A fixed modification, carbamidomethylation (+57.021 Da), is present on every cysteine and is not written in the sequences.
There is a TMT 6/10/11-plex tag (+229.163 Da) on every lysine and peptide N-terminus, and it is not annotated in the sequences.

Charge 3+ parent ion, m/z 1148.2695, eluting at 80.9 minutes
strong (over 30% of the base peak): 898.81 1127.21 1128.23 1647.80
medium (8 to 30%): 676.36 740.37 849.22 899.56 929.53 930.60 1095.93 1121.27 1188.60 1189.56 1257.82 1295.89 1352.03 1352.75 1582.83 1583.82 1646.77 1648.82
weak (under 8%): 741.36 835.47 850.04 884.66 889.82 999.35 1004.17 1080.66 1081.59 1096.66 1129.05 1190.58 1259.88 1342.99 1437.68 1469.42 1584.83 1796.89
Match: TTGIVLDSGDGVTHN(+0.98)VPIYEGYALPHAIM(+15.99)R, 55%; or TTGIVLDSGDGVTHN(+0.98)VPIYEGYALP(+15.99)HAIMR, 15%
The doubt is over which residue is modified.
What each peak is under the best match:
740.37  y6
741.36  y6 isotope
835.47  y7-H2O
849.22  b15^2+
898.81  b16^2+
929.53  b7
930.60  b7 isotope
999.35  y17^2+
1004.17  b18^2+
1188.60  b10
1257.82  y23^2+
1295.89  b23^2+
1352.03  b24^2+
1582.83  b14
1646.77  y14
1796.89  b16

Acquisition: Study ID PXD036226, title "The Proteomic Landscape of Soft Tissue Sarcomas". The sample analysed here came from Homo sapiens. Sample conditions: material: formalin-fixed paraffin-embedded tumour tissue; clinical group: soft tissue sarcoma; mixed: 10 sarcoma patient samples plus pooled reference; fraction: high-pH fraction 04. Enzyme used for proteolysis: trypsin. The peptide ions were fragmented by CID; the mass spectrometer was Orbitrap Fusion Lumos. Expect fragment mass errors of up to 0.5 m/z.